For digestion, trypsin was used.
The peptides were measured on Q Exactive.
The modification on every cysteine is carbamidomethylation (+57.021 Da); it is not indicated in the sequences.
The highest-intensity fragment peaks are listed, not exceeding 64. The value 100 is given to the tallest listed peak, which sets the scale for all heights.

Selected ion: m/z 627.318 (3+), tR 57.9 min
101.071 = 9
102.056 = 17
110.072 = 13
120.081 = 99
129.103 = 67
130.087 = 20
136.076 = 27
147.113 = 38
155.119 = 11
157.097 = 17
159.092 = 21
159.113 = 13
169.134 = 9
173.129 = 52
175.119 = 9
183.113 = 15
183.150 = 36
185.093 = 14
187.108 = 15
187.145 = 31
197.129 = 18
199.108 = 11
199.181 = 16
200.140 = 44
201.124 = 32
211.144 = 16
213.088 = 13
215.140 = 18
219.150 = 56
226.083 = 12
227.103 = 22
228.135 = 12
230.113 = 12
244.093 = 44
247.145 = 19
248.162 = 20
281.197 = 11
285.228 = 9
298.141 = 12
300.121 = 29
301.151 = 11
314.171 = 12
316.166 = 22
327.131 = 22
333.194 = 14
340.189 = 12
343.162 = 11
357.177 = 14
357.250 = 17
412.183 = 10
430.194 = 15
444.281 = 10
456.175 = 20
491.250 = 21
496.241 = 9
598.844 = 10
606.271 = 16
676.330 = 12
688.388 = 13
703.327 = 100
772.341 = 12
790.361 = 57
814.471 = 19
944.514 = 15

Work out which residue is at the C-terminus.
K, lysine.

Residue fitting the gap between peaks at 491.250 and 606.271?
The interval measures 115.021 and matches aspartate (D), residue mass 115.027.

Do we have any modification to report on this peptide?
None to report.

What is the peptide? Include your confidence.
VFSVNEITSLSPDNETK
Est. probability: 0.99
Alternatives: nothing close

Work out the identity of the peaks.
y1	147.113
y2	248.162
y4	491.250
y5	606.271
y6	703.327
y7	790.361
b2	247.145
b6	676.330
y1-H2O	129.103
y1-NH3	130.087
y6-H2O²⁺	343.162
y7-H2O	772.341
b3-H2O	316.166
a2	219.150
internal SPD	300.121
internal SVN	301.151
internal PDN	327.131
internal NEI	357.177
internal SVNE	430.194
internal PDNE	456.175
Imm-E	102.056
Imm-F	120.081

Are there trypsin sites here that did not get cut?
No.

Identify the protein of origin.
GDP-mannose pyrophosphatase (HMPREF9195_01442, A0AA87NRD6, Treponema medium), residues 30 to 46.

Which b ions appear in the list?
b2 and b6.

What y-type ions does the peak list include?
y1, y2, y4, y5, y6 and y7.